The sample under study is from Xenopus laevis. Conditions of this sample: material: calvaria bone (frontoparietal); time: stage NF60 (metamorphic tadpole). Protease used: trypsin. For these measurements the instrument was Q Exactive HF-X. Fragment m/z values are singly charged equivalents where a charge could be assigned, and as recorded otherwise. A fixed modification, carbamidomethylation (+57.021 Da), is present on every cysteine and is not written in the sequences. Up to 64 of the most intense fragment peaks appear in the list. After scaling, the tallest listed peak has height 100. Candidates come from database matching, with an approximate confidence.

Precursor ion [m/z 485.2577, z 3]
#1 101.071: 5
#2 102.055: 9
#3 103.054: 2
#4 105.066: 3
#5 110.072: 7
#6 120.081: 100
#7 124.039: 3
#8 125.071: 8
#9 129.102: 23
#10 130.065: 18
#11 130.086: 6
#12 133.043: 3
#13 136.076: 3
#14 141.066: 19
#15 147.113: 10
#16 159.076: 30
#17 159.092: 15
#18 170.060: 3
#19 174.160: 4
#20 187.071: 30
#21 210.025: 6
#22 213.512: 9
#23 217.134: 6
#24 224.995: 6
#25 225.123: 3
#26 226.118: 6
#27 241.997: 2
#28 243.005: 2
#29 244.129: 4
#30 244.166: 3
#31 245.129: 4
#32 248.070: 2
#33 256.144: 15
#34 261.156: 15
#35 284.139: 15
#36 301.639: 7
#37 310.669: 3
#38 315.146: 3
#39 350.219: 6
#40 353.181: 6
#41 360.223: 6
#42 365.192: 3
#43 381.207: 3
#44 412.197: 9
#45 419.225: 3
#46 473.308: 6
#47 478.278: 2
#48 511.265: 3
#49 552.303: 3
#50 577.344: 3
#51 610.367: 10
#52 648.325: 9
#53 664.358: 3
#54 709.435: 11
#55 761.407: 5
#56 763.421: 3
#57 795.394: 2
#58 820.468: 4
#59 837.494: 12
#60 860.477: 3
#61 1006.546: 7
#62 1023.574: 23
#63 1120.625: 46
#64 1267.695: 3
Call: GEFPWQVHLVNK
Estimated confidence: 99%
PTMs: none
Chemical formula: C69H100N18O17
Explained intensity: 76%
Backbone bonds with an ion: 10 of 11
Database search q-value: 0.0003
Source protein: Coagulation factor IX (f9.L, A0A1L8F826)
Location: 237-248
Neutral mass: 1452.751 Da
Peak assignments: 101.071 (imm. Q), 102.055 (imm. E), 110.072 (imm. H), 120.081 (imm. F), 129.102 (y1-H2O), 130.086 (y1-NH3), 147.113 (y1), 159.076 (a2), 159.092 (imm. W), 187.071 (b2), 217.134 (FP-CO internal), 244.129 (y2-NH3), 245.129 (FP internal), 256.144 (PW-CO internal), 261.156 (y2), 284.139 (PW internal), 315.146 (WQ internal), 350.219 (VHL internal), 360.223 (y3), 365.192 (QVH internal), 412.197 (PWQ internal), 473.308 (y4), 478.278 (QVHL internal), 511.265 (PWQV internal), 552.303 (y9-NH3++), 610.367 (y5), 648.325 (PWQVH internal), 709.435 (y6), 761.407 (PWQVHL internal), 820.468 (y7-NH3), 837.494 (y7), 1006.546 (y8-NH3), 1023.574 (y8), 1120.625 (y9), 1267.695 (y10)